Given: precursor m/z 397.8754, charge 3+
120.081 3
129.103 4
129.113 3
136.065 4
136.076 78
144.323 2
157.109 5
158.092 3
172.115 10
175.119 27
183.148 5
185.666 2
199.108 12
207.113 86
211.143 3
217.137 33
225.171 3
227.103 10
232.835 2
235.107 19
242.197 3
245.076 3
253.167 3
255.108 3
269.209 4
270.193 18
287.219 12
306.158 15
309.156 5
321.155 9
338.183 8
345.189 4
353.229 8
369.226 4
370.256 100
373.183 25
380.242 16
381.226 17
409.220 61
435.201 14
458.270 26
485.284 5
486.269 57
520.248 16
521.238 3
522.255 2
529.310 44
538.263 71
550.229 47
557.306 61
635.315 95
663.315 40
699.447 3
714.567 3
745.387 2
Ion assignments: 175.119 y1 +R, 338.183 y2 +Y, 409.220 y3 +A, 538.263 y4 +E, 635.315 y5 +P, 373.183 b3 +DRT, 486.269 b4 +L, 557.306 b5 +A, 157.109 y1-H2O, 158.092 y1-NH3, 321.155 y2-NH3, 520.248 y4-H2O, 521.238 y4-NH3, 309.156 y5-H2O 2+, 255.108 b2-NH3, 345.189 a3, 458.270 a4, 529.310 a5, 199.108 int PE-CO, 207.113 int AY-CO, 227.103 int PE, 235.107 int AY, 129.113 imm. R, 136.076 imm. Y
Best candidate: DRTLAPEAYR [0.99]
Elemental formula: C51H82N16O17
Calculated mass: 1190.6044 Da
Precursor mass error: -0.0 ppm
Intensity explained: 65%
Bond coverage: 7 of 9
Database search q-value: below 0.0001
Species: Trichoplusia ni
Stretches of unproven order: D1-T3

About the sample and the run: Species listed for the study: Spodoptera frugiperda and Trichoplusia ni. Sample details: strain: High Five; material: cells; extract: tryptic peptides, high pH reversed-phase prefractionated; method: MaxQuant Andromeda peak list, HCD FTMS. The peptides come from proteins digested with trypsin. Note that fragments of known charge are reported as if singly charged.